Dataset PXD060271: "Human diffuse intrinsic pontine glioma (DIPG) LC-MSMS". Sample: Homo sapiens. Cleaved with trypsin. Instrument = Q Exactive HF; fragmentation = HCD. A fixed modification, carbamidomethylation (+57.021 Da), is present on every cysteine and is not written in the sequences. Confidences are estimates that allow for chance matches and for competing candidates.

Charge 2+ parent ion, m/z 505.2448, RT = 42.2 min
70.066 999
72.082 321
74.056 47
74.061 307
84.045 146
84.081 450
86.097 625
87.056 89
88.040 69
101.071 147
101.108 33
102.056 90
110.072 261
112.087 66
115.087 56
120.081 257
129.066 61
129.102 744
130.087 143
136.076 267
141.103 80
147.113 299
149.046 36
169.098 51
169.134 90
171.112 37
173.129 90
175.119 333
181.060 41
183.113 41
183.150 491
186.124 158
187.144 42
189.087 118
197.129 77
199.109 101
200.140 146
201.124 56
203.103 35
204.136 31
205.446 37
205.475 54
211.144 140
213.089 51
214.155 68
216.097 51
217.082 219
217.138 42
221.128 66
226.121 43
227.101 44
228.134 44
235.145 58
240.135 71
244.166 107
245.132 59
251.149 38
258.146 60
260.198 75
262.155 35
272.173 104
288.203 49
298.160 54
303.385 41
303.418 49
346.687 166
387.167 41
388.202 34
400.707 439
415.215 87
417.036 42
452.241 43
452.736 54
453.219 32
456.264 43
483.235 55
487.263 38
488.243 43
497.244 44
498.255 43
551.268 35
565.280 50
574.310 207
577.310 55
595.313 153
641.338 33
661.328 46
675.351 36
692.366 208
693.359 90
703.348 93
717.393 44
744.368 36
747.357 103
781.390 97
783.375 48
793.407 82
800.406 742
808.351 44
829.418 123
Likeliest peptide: SETPPHWR [almost certain]
Formula: C45H64N14O13 | Calculated mass: 1008.4777 Da | Precursor error: -2.7 ppm | Share of listed intensity explained: 26% | Bonds covered: 5 of 7 | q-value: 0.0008 | Precursor neutral mass: 1008.475 Da | Order not fixed by the main ion series: S1-E2, H6-W7
Peak identities: 70.066 -> immonium P; 74.061 -> immonium T; 84.045 -> immonium E-H2O; 102.056 -> immonium E; 110.072 -> immonium H; 112.087 -> immonium R-NH3; 175.119 -> y1; 189.087 -> a2; 217.082 -> b2; 298.160 -> y4²⁺; 346.687 -> y5²⁺; 388.202 -> y6-H2O²⁺; 453.219 -> y7-NH3²⁺; 498.255 -> y3; 595.313 -> y4; 692.366 -> y5; 793.407 -> y6